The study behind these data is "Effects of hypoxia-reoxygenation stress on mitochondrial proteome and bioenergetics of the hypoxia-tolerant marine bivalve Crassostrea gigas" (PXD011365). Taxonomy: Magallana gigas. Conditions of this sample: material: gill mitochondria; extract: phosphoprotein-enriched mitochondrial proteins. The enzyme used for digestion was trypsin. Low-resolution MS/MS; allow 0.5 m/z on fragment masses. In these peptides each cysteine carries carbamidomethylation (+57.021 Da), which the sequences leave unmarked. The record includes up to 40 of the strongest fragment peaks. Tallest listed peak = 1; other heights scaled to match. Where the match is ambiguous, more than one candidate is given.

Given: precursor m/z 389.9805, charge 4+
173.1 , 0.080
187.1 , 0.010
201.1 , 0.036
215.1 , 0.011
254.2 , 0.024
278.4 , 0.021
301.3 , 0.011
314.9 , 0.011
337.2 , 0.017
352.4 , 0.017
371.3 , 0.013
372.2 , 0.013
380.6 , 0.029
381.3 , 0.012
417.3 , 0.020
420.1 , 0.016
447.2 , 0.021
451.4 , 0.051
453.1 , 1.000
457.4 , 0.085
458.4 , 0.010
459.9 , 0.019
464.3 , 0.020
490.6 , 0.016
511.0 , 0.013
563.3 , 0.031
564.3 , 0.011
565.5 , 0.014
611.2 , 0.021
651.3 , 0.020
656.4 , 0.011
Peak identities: 451.4 -> y7^2 | 453.1 -> y11^3 | 201.1 -> b2 | 173.1 -> a2
First choice: SIVKEVLDKQIER
Certainty: 99%
Calculated monoisotopic mass: 1555.8934 Da | Precursor mass error: -0.3 ppm | Cleavages seen: 2 of 12 | Organism: Magallana gigas | Order not shown by the fragments: S1-I2, V3-V6, L7-R13